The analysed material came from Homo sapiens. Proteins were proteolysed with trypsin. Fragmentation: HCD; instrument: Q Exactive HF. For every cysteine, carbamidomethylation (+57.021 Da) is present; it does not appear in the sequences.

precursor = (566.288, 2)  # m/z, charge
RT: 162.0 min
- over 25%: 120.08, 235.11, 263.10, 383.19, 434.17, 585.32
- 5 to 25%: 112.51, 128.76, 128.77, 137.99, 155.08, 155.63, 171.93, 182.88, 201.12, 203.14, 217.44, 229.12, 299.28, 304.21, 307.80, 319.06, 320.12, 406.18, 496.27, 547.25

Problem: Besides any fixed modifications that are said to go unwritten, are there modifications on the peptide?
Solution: No, there is none to report.

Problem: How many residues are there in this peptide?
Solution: Length: 11 residues.

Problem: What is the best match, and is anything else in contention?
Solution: DFGNIPGIDLA
Assignment confidence: 0.99

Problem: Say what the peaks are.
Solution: internal-PGID = 383.19 | a_2+ = 235.11 | b_4+ = 434.17 | immonium F = 120.08 | b_2+ = 263.10 | y_6+ = 585.32 | internal-PG = 155.08 | internal-PGIDL = 496.27 | internal-ID-CO = 201.12 | internal-ID = 229.12 | b_5+ = 547.25 | b_3+ = 320.12 | y_2+ = 203.14

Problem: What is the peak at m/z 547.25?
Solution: m/z 547.25, ion b_5+, the first 5 residues (DFGNI), charge 1+.

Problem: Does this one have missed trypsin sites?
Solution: It has none.

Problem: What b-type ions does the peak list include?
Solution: b2, b3, b4 and b5.

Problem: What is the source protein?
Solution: Endoplasmic reticulum metallopeptidase 1 (ERMP1, Q7Z2K6), residues 335 to 345.